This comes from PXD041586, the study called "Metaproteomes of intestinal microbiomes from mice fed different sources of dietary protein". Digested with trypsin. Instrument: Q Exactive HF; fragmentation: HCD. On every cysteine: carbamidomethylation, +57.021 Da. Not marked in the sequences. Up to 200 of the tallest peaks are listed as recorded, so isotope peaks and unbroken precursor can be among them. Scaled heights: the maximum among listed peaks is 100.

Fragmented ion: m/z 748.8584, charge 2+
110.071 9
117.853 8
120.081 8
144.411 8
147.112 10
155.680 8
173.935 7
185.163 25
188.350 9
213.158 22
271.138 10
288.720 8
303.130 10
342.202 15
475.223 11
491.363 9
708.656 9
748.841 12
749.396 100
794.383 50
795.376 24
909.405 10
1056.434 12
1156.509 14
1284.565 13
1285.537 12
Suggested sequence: LVEVM(+15.99)DPGFVCSK (0.99)
Mods: oxidation on M5
Matched intensity: 40%
Bonds covered: 6 of 12
Measured neutral mass: 1495.702 Da
Cleavage: one end was not made by the enzyme
What each peak is: 120.081 -> imm. F | 147.112 -> y1 | 185.163 -> a2 | 213.158 -> b2 | 342.202 -> b3 | 475.223 -> y4-H2O | 794.383 -> y7 | 909.405 -> y8 | 1056.434 -> y9 | 1284.565 -> y11